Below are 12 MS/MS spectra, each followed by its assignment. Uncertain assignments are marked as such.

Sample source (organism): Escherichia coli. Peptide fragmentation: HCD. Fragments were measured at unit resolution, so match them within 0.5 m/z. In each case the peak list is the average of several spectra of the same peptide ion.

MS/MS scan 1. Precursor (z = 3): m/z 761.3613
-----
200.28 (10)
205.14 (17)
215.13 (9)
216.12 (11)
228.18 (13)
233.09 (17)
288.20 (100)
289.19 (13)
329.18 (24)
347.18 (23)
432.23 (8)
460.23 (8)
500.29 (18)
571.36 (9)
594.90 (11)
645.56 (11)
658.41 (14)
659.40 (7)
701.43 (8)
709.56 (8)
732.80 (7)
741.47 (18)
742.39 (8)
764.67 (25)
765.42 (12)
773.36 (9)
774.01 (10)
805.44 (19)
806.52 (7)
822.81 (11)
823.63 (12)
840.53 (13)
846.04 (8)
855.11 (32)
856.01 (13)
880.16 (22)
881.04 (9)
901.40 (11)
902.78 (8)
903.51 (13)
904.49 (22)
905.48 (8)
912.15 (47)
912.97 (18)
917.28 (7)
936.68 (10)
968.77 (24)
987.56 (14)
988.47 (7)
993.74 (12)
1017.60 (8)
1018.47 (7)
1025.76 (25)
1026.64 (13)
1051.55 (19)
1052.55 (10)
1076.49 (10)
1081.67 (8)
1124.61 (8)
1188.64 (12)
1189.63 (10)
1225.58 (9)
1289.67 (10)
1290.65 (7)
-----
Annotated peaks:
y2 +IR	288.20
y4 +PD	500.29
y5 +A	571.36
y6 +S	658.41
y7 +M(ox)	805.44
y8 +V	904.49
y9 +F	1051.55
y10 +H	1188.64
y10^2	594.90
y11 +T	1289.67
y11^2	645.56
y12^2 +Q	709.56
y13^2 +Q	773.36
y14^2 +Y	855.11
y15^2 +N	912.15
y16^2 +L	968.77
y17^2 +N	1025.76
b2 +MT	233.09
b3 +N	347.18
b4 +L	460.23
y14-H2O^2	846.04
b2-H2O	215.13
b3-H2O	329.18
a2	205.14
a4	432.23
b9-H2O or y18^2	1076.49
y6 13C	659.40
y7 13C	806.52
y8 13C	905.48
y9 13C	1052.55
y10 13C	1189.63
y11 13C	1290.65
Peptide: MTNLNYQQTHFVM(ox)SAPDIR
Reliability: high
Calculated monoisotopic mass: 2281.0620 Da
Bond coverage: 15 of 18
Residues whose order the peaks leave open: M1-T2, P16-D17, I18-R19

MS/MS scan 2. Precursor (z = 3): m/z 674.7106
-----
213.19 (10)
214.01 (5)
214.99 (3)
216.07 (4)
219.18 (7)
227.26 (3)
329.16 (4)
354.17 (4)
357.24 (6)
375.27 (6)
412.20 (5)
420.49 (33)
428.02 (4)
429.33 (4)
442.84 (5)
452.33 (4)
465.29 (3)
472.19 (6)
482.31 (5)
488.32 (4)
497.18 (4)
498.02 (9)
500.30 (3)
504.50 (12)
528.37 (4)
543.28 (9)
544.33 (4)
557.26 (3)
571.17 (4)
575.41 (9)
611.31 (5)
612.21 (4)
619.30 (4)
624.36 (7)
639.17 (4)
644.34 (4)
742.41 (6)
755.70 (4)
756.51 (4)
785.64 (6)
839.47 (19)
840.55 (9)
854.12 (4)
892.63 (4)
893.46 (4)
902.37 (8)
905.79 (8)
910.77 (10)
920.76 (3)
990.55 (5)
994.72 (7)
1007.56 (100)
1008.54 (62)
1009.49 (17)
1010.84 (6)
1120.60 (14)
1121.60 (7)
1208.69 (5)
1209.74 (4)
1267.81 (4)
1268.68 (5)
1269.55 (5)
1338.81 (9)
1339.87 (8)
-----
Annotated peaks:
y4	482.31
y6 +FL	742.41
y7 +P	839.47
y7^2	420.49
y9 +PA	1007.56
y9^2	504.50
y10 +I	1120.60
y11 +F	1267.81
y12 +A	1338.81
b2 +LV	213.19
b5 +DN(deam)G	500.30
b6 +A	571.17
b9 +IAF	902.37
y4-NH3	465.29
y8-NH3	893.46
y9-NH3	990.55
a5	472.19
a6	543.28
y7 13C	840.55
y9 13C	1008.54
y10 13C	1121.60
y12 13C	1339.87
Peptide: LVDN(deam)GAIAFIPAPFLHAVR
Reliability: high
Calculated monoisotopic mass: 2021.1098 Da
Bond coverage: 10 of 18
Residues whose order the peaks leave open: L1-V2, D3-G5, P11-A12, F14-L15, H16-R19

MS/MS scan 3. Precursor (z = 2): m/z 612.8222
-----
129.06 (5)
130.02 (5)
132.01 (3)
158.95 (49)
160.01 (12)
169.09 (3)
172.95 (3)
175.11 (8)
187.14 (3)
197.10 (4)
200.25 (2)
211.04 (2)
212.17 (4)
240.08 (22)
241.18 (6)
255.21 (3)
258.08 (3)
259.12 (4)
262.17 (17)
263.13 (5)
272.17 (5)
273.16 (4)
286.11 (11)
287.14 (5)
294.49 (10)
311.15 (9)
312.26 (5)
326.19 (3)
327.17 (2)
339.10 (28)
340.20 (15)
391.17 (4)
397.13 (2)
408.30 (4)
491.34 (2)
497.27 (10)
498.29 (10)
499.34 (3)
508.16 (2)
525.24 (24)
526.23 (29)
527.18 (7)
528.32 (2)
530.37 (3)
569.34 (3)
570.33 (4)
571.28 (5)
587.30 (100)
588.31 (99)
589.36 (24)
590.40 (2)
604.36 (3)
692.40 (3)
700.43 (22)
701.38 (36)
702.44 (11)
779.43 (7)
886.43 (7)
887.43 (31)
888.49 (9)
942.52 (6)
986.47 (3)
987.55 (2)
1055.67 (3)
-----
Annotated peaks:
y1 +R	175.11
y2 +S	262.17
y3 +E	391.17
y5 +PV	587.30
y5^2	294.49
y6 +L	700.43
y7 +W	886.43
b2 +Q(pyro)Q	240.08
b3 +V	339.10
b4 +W	525.24
y5-H2O	569.34
y5-NH3	570.33
b4-NH3	508.16
a2	212.17
a3	311.15
a4	497.27
imm W	158.95
Peptide: Q(pyro)QVWLPVESR
Reliability: high
Calculated monoisotopic mass: 1223.6299 Da
Bond coverage: 7 of 9
Residues whose order the peaks leave open: Q1-Q2, P6-V7

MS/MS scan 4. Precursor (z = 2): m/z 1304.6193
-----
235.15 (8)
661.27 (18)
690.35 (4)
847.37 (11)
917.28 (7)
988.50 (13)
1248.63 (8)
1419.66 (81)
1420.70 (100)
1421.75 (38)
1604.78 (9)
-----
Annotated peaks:
y5	661.27
y7 +AD	847.37
y12	1419.66
b8-NH3	917.28
b9-NH3	988.50
Peptide: NDFSDIELAAIPFNTLADHYGER
Reliability: low

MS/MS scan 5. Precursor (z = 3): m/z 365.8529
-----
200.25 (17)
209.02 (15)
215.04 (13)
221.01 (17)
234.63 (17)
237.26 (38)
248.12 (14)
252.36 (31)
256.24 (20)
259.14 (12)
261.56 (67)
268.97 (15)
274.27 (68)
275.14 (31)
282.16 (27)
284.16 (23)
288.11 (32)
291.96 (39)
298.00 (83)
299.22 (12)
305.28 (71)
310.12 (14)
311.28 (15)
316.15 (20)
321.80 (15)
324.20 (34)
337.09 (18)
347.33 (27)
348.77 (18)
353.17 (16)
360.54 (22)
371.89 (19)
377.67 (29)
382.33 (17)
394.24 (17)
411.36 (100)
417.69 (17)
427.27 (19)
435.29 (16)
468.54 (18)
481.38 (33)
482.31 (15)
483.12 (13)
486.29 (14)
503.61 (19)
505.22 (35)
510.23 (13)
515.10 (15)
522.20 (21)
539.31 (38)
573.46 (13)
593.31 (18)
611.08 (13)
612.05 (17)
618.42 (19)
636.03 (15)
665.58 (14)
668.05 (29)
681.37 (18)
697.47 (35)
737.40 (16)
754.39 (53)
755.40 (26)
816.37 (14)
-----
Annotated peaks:
y2 +VR	274.27
y3 +H	411.36
y4 +Q	539.31
y6 +SA	697.47
y7 +G	754.39
y7^2	377.67
y7^3	252.36
y8^3 +H	298.00
b4^2	200.25
b5 +S	486.29
y2-H2O	256.24
b3-H2O	324.20
y7 13C	755.40
Peptide: FGHGSAQHVR
Reliability: high
Calculated monoisotopic mass: 1094.5370 Da
Bond coverage: 7 of 9
Residues whose order the peaks leave open: F1-G2, V9-R10

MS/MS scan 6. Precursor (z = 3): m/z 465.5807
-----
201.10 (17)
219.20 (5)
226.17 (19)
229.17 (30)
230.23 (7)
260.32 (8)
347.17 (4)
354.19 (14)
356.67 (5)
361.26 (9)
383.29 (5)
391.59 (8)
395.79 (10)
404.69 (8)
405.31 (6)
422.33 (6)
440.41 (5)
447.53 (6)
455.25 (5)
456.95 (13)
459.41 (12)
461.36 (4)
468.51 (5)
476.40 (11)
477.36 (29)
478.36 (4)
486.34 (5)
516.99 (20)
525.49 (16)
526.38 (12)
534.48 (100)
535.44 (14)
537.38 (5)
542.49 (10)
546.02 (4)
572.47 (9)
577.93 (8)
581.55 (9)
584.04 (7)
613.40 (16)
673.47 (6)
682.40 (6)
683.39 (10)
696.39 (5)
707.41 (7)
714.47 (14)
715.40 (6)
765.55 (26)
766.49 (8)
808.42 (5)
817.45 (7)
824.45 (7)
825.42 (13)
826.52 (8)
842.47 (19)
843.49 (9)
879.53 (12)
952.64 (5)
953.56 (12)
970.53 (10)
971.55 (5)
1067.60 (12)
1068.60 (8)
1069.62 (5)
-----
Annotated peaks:
y2 +LK	260.32
y3 +T	361.26
y4 +D	476.40
y5 +H	613.40
y6 +T	714.47
y7 +Q	842.47
y8 +Q	970.53
y9 +P	1067.60
y9^2	534.48
y10^2 +V	584.04
b2 +ID	229.17
y6-H2O	696.39
y7-H2O	824.45
y7-NH3	825.42
y8-NH3	953.56
a2	201.10
y6 13C	715.40
y7-NH3 13C	826.52
y7 13C	843.49
y8 13C	971.55
y9 13C	1068.60
Peptide: IDVPQQTHDTLK
Reliability: high
Calculated monoisotopic mass: 1393.7201 Da
Bond coverage: 9 of 11
Residues whose order the peaks leave open: I1-D2, L11-K12

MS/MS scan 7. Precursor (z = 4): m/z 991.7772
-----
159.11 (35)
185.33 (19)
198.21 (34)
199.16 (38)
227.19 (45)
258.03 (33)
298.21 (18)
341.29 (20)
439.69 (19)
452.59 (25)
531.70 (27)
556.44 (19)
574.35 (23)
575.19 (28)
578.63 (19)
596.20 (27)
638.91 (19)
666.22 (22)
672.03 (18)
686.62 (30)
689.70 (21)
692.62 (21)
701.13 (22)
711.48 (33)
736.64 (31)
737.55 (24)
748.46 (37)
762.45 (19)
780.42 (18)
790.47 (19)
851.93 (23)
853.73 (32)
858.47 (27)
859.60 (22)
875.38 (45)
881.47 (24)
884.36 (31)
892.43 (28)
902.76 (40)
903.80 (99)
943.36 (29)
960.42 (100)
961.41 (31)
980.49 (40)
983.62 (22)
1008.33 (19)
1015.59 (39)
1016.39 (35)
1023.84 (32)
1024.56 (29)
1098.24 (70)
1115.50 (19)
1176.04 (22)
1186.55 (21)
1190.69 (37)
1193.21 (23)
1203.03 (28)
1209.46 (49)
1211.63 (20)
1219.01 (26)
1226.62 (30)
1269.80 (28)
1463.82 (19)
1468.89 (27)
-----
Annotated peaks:
y5	574.35
y6 +H	711.48
y7 +F	858.47
y10 +GTV	1115.50
y11 +A	1186.55
y13^2 +NA	686.62
y18^2	960.42
y21^2 +WFQ	1190.69
b2 +LL	227.19
b6^2	298.21
b13^2	701.13
a2	199.16
b18^2 or y19^2	1023.84
imm W	159.11
Peptide: LLIPTGLHQVLNTIAWFQIGEFTNAAGTVFHGDINR
Reliability: fairly high
Calculated monoisotopic mass: 3963.0795 Da
Bond coverage: 11 of 35
Residues whose order the peaks leave open: I3-G6, L7-T13, I14-A15, W16-Q18, I19-T23, N24-A25, G27-V29, G32-R36

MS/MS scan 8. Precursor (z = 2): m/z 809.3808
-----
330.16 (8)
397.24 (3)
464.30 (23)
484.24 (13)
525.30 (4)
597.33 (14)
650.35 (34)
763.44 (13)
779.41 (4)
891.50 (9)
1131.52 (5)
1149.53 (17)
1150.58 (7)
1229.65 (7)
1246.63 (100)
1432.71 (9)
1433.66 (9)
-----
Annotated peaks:
y4	464.30
y5 +W	650.35
y6 +L	763.44
y7 +Q	891.50
y9 +EE	1149.53
y10 +P	1246.63
y11 +W	1432.71
y9-H2O	1131.52
y10-NH3	1229.65
y9 13C	1150.58
y11 13C	1433.66
Peptide: GQWPEEQLWSTEK
Reliability: high
Calculated monoisotopic mass: 1616.7471 Da
Bond coverage: 7 of 12
Residues whose order the peaks leave open: G1-Q2, S10-K13

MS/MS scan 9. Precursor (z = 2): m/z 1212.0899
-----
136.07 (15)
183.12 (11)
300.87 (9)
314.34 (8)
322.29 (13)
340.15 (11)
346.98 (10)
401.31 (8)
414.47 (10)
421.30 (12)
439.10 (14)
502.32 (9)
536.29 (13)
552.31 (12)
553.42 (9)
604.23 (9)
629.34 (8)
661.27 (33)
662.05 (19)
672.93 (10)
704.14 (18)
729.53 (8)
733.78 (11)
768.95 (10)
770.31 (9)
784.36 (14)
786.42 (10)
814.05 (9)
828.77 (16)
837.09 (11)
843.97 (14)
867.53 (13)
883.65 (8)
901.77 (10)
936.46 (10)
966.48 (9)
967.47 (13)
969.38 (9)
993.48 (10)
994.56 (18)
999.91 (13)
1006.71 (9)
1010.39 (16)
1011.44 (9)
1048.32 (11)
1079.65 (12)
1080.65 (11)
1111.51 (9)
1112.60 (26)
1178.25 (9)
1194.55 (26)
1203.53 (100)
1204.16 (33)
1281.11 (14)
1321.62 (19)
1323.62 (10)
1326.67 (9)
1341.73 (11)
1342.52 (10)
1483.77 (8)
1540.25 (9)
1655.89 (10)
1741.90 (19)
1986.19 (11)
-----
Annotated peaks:
y5	502.32
y8 +YSD	867.53
y9 +V	966.48
y10 +I	1079.65
y11 +D	1194.55
y12 +F	1341.73
y14 +AA	1483.77
y17 +GSN	1741.90
y19 +DE	1986.19
y12-H2O	1323.62
b3-NH3	322.29
b4-NH3	421.30
b5-NH3	536.29
b10-NH3	994.56
b13-H2O	1326.67
b10-H2O or y19^2	993.48
precursor-H2O^2	1203.53
imm Y	136.07
Peptide: QPIVDEGSNAAFDIVYSDAQGVK
Reliability: high
Calculated monoisotopic mass: 2422.1652 Da
Bond coverage: 9 of 22
Residues whose order the peaks leave open: Q1-V4, D5-E6, G7-N9, Y16-D18, A19-K23

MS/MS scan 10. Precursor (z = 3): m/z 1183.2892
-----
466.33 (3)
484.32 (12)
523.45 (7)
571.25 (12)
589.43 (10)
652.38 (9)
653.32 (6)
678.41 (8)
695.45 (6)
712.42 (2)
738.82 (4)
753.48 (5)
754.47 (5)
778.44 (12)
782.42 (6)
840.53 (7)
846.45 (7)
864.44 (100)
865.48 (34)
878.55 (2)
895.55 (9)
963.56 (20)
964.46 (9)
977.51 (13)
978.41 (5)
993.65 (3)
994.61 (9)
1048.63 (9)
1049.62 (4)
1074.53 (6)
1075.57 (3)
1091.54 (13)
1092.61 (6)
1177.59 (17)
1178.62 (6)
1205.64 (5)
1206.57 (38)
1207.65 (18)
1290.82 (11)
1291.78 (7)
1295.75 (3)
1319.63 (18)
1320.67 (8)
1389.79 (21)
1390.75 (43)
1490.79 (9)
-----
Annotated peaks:
y5	523.45
y6 +E	652.38
y9 +VPD	963.56
y10 +Q	1091.54
y11 +D	1206.57
y12 +L	1319.63
y13 +A	1390.75
b7	678.41
b10 +VSI	977.51
b11 +A	1048.63
b12 +E	1177.59
b13 +L	1290.82
b14 +V	1389.79
b14^2	695.45
y10-NH3	1074.53
b6-H2O or b12^2	589.43
y8 or b9	864.44
y9 13C	964.46
b10 13C	978.41
b11 13C	1049.62
y10-NH3 13C	1075.57
y10 13C	1092.61
b12 13C	1178.62
y11 13C	1207.65
b13 13C	1291.78
y12 13C	1320.67
Peptide: PQAVPNAVSIAELVSPITGDVVALDQVPDEAFASK
Reliability: fairly high
Calculated monoisotopic mass: 3546.8457 Da
Bond coverage: 13 of 34
Residues whose order the peaks leave open: P1-A7, V8-I10, S15-V22, V27-D29, A31-K35

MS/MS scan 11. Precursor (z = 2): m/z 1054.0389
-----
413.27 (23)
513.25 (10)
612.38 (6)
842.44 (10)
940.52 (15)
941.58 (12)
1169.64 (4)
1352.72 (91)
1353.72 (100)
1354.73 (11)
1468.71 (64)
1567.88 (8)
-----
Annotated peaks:
y8	940.52
y12	1352.72
b4	413.27
a6	513.25
a7	612.38
y8 13C	941.58
Peptide: DLIAAGVDPSDIVLDYAGFR
Reliability: low

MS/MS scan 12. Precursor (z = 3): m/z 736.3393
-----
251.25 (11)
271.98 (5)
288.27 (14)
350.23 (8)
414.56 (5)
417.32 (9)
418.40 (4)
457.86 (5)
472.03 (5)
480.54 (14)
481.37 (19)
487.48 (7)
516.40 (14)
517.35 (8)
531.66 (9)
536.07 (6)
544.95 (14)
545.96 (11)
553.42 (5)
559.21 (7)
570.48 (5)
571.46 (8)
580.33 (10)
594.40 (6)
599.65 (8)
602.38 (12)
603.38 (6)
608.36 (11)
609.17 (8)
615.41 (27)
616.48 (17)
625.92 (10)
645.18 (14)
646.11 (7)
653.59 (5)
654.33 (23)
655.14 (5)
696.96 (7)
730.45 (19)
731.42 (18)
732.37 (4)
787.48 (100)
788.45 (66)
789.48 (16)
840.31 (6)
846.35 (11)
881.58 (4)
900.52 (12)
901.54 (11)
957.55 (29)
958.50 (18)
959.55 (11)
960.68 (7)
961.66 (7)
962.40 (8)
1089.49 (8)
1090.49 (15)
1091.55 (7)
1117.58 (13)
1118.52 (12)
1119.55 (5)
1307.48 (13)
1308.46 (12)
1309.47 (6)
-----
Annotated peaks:
y2 +IR	288.27
y3 +E	417.32
y4 +V	516.40
y5 +V	615.41
y6 +D	730.45
y7 +G	787.48
y8 +I	900.52
y9 +G	957.55
y10 +C(cam)	1117.58
b2 +LH	251.25
b3 +V	350.23
b5 +HD	602.38
b8^2 +EN(deam)N(deam)	481.37
b9 +E	1090.49
b10^2 +C(cam)	625.92
b11 +G	1307.48
b11^2	654.33
b14^3 +IGD	531.66
b7 or b15^2	846.35
b5 13C	603.38
y9 13C	958.50
b9 13C	1091.55
b11 13C	1308.46
Peptide: LHVHDEN(deam)N(deam)EC(cam)GIGDVVEIR
Reliability: high
Calculated monoisotopic mass: 2205.9961 Da
Bond coverage: 13 of 18
Residues whose order the peaks leave open: L1-H2, H4-D5, E6-N8, I18-R19